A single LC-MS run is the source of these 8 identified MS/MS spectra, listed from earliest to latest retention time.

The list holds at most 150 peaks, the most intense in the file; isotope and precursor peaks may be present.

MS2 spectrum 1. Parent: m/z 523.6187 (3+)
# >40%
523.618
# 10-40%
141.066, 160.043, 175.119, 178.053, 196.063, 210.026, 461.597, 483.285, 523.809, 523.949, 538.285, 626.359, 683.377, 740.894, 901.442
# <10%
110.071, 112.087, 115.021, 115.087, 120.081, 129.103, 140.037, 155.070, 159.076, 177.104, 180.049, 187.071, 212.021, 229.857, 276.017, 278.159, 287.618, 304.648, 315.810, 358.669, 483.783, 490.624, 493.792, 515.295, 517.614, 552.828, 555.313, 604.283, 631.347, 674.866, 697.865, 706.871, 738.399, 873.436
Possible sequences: {"ADNFRPLSISHRR": "90%"}
Mass error: +0.7 ppm
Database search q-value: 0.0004
Observed mass: 1567.834 Da
Fragment matches:
ion	m/z
imm H	110.071
imm R-NH3	112.087
imm F	120.081
a2	159.076
y1	175.119
b2	187.071
y4^2	278.159
y11^3	461.597
y8^2	483.285
y8^2 13C	483.783
p-H2O^3	517.614
p^3	523.618
p^3 13C	523.949
y4-NH3	538.285
y9-NH3^2	552.828
y4	555.313
b5	604.283
y10-NH3^2	626.359
y11-NH3^2	683.377
b12^2	697.865
y6-NH3	738.399
y12-NH3^2	740.894

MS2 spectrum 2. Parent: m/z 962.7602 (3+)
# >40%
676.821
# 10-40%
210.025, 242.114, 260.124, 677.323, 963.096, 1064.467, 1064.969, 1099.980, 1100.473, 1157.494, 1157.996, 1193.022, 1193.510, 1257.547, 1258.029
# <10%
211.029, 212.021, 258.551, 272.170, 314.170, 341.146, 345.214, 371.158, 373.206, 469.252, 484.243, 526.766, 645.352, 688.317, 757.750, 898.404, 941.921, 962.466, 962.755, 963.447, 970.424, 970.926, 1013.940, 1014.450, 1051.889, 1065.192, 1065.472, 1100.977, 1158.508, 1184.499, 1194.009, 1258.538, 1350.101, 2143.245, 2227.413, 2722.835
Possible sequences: {"TSAIEADATSGSGSTTMEEEQRQQSER": "90%"}
Mass error: +0.2 ppm
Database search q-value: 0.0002
Observed mass: 2885.259 Da
Fragment matches:
ion	m/z
b3-H2O	242.114
b3	260.124
AIE internal	314.170
a4	345.214
b4	373.206
b5-H2O	484.243
b7	688.317
y15^2	898.404
y16^2	941.921
p^3	962.755
p^3 13C	963.096
y17^2	970.424
y17^2 13C	970.926
y18^2	1013.940
y18^2 13C	1014.450
y19^2	1064.467
y19^2 13C	1064.969
y19^2 13C2	1065.472
y20^2	1099.980
y20^2 13C	1100.473
y20^2 13C2	1100.977
y21^2	1157.494
y21^2 13C	1157.996
y21^2 13C2	1158.508
b23^2	1184.499
y22^2	1193.022
y23^2	1257.547

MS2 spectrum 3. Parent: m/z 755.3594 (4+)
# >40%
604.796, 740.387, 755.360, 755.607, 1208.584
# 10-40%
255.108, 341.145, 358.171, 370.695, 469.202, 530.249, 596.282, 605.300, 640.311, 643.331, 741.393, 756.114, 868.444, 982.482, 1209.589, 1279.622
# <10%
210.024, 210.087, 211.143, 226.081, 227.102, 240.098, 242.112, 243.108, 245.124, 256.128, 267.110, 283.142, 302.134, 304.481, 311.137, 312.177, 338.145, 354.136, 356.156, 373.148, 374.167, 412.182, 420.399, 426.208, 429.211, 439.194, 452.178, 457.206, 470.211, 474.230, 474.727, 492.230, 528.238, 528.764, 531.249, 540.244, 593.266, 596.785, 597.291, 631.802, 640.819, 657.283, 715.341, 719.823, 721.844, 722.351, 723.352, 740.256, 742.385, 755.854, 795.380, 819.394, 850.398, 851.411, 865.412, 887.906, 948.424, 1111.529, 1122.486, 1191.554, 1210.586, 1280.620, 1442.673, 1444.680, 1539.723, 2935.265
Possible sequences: {"GGSATTAEQKQQNQFYAPENQPISMHR": "90%"}
Mass error: +1.2 ppm
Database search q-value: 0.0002
Observed mass: 3017.408 Da
Fragment matches:
ion	m/z
PI internal	211.143
PE internal	227.102
QN internal	243.108
b4-H2O	255.108
FY-CO internal	283.142
TAE internal	302.134
FY internal	311.137
y2	312.177
PEN internal	341.145
b5-H2O	356.156
y6^2	370.695
b5	374.167
APEN internal	412.182
y7-NH3^2	426.208
QFY internal	439.194
b6-H2O	457.206
PENQ internal	469.202
b7-H2O	528.238
y4	530.249
y4 13C	531.249
y10-NH3^2	596.282
y10-NH3^2 13C	596.785
y10-NH3^2 13C2	597.291
y10^2	604.796
y10^2 13C	605.300
y11-NH3^2	631.802
y11^2	640.311
y5	643.331
b8-H2O	657.283
b14^2	715.341
y12^2	721.844
y12^2 13C	722.351
y6	740.387
y6 13C	741.393
p^4	755.360
p^4 13C	755.607
p^4 13C2	755.854
y13^2	795.380
y14-H2O^2	850.398
y7-NH3	851.411
y7	868.444
y8	982.482
y9	1111.529
y10-NH3	1191.554
y10	1208.584
y10 13C	1209.589
y10 13C2	1210.586
y11	1279.622
y11 13C	1280.620
y12	1442.673

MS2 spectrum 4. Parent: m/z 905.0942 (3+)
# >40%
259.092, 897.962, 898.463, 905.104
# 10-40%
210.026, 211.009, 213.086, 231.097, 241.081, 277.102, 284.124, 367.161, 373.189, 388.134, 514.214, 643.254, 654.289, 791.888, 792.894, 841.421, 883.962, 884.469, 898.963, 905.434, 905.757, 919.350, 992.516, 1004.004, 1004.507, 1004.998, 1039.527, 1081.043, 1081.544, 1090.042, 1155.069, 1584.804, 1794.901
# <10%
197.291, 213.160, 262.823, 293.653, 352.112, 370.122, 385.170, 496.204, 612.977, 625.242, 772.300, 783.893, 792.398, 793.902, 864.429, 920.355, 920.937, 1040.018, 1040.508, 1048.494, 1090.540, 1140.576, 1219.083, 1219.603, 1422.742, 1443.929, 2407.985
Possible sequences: {"VLC(cam)SSGAKKPPSGWEPIPDATEEEE": "90%"}
Mass error: +0.7 ppm
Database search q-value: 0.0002
Observed mass: 2712.261 Da
Fragment matches:
ion	m/z
PD internal	213.086
b2	213.160
TE internal	231.097
y2-H2O	259.092
y2	277.102
PDA internal	284.124
b3	373.189
PDAT internal	385.170
y3-H2O	388.134
PDATE internal	514.214
PDATEE internal	643.254
PPSGWE internal	654.289
b15-H2O^2	783.893
b15^2	792.894
b16^2	841.421
b17^2	897.962
b17^2 13C	898.463
b17^2 13C2	898.963
y8	919.350
y8 13C	920.355
b19^2	1004.004
b19^2 13C	1004.507
b20^2	1039.527
b21-H2O^2	1081.043
b21-H2O^2 13C	1081.544
b21^2	1090.042
b21^2 13C	1090.540
b23^2	1219.083
b17	1794.901

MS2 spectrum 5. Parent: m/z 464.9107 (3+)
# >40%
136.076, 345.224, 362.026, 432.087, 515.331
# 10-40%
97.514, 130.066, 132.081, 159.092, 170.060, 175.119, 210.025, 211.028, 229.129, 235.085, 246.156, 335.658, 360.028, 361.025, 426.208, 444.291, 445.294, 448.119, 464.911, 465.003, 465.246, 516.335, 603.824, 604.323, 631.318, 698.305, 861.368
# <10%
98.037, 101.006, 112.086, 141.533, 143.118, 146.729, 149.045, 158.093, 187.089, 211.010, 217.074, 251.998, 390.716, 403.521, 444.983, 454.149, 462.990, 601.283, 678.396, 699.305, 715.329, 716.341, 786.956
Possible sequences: {"WGREWYAVVAR": "99%"}
Mass error: +0.3 ppm
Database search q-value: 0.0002
Observed mass: 1391.710 Da
Fragment matches:
ion	m/z
imm R-NH3	112.086
imm Y	136.076
y1-NH3	158.093
imm W	159.092
y1	175.119
y2-NH3	229.129
y2	246.156
y3	345.224
y4	444.291
y4 13C	445.294
p^3	464.911
y5	515.331
y5 13C	516.335
b10-NH3^2	601.283
y10^2	603.824
y6	678.396
b5-NH3	698.305
b5-NH3 13C	699.305
b5	715.329
b6-NH3	861.368

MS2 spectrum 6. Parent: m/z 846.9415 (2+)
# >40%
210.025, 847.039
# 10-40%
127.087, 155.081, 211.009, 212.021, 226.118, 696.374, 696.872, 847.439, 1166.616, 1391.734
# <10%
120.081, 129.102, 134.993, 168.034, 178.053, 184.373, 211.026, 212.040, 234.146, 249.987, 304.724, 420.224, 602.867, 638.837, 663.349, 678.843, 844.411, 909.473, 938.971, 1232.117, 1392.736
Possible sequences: {"GPFPQSGIFVDKWSK": "99%"}
Mass error: +0.8 ppm
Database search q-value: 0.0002
Observed mass: 1691.868 Da
Fragment matches:
ion	m/z
imm F	120.081
a2	127.087
y1-H2O	129.102
b2	155.081
y2	234.146
y3	420.224
y11-H2O^2	638.837
y5	663.349
y12^2	696.374
y12^2 13C	696.872
y7	909.473
y10	1166.616
y12	1391.734
y12 13C	1392.736

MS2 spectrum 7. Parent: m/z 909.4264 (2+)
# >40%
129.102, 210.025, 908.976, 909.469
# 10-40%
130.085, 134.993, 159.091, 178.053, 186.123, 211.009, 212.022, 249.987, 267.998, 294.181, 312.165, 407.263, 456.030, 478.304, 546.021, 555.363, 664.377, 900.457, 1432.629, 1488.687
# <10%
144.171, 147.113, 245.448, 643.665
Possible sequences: {"GSGKGFDNEFDWALFK": "90%"}
Mass error: -2.1 ppm
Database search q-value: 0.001
Observed mass: 1816.838 Da
Fragment matches:
ion	m/z
y1-H2O	129.102
y1-NH3	130.085
y1	147.113
imm W	159.091
y2	294.181
b4-H2O	312.165
y3	407.263
y4	478.304
y5	664.377
y12	1488.687

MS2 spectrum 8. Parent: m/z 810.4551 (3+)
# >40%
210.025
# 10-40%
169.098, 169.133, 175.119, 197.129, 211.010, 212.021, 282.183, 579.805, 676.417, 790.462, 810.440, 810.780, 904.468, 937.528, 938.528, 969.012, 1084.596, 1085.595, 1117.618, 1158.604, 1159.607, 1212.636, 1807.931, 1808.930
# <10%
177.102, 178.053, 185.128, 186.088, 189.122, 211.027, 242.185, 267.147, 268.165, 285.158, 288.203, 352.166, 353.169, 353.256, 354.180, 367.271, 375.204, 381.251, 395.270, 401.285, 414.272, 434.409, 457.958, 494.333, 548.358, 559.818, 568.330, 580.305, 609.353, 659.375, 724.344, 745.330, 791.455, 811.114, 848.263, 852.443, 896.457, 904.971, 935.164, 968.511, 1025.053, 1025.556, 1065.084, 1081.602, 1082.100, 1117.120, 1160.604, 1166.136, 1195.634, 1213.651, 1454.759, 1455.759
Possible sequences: {"VPALLKPQQGGQQFFNQFLIR": "99%"}
Mass error: +2.3 ppm
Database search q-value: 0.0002
Observed mass: 2428.343 Da
Fragment matches:
ion	m/z
PA internal	169.098
a2	169.133
y1	175.119
AL internal	185.128
QG internal	186.088
b2	197.129
LK internal	242.185
b3	268.165
PAL internal	282.183
y2	288.203
a4	353.256
PQQ internal	354.180
b4	381.251
y3	401.285
b5	494.333
y4	548.358
b12^2	609.353
y5	676.417
y6	790.462
y15^2	904.468
y15^2 13C	904.971
y7	937.528
y7 13C	938.528
y16^2	968.511
y16^2 13C	969.012
y17^2	1025.053
y17^2 13C	1025.556
y18^2	1081.602
y18^2 13C	1082.100
y8	1084.596
y8 13C	1085.595
y19^2	1117.120
y19^2 13C	1117.618
y9-NH3	1195.634
y12	1454.759
y12 13C	1455.759
y15	1807.931
y15 13C	1808.930

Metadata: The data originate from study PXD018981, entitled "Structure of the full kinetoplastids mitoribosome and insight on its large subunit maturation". Species in the dataset: Leishmania tarentolae and Trypanosoma cruzi cruzi. Proteins were proteolysed with trypsin. Instrument = Q Exactive.